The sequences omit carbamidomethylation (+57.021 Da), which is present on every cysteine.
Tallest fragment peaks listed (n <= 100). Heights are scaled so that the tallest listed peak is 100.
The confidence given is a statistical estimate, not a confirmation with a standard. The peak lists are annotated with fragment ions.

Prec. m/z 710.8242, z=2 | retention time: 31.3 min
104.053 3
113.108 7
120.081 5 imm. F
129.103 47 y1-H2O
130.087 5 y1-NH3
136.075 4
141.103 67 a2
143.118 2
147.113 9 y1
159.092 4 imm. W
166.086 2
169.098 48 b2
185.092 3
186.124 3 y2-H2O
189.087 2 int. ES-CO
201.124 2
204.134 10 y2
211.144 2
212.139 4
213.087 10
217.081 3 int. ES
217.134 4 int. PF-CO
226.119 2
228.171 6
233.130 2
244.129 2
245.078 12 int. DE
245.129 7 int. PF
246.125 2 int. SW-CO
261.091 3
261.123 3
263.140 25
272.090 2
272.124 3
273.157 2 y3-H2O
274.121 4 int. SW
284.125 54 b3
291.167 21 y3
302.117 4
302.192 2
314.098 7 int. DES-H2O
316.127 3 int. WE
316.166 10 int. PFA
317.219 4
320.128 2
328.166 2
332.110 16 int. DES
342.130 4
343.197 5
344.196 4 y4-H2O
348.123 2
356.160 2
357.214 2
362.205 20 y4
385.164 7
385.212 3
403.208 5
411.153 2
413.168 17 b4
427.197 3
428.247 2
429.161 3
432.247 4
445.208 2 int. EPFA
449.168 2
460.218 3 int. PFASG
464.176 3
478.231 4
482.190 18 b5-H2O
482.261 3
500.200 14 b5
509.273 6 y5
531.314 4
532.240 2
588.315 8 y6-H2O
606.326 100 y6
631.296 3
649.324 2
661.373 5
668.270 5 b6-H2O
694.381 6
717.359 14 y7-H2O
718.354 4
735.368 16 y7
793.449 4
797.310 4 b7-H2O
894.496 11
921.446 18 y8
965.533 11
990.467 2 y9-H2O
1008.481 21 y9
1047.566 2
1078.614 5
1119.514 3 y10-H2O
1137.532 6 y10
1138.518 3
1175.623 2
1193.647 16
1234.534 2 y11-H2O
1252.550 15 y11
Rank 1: [Delta:H(2)C(2)]-AADESWEPFASGK
Match probability: 0.90
Competing matches: nothing close
Modified residues: an acetaldehyde adduct on the N-terminus
Calculated monoisotopic mass: 1419.6307 Da
Bond coverage: 11 of 12
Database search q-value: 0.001
Observed mass: 1419.634 Da

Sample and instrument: The material is from Ursus arctos arctos. Conditions of this sample: material: blood plasma (EDTA); extract: 50K MWCO filter permeate. The proteins underwent trypsin digestion. Precursors were fragmented using HCD; instrument: Q Exactive HF.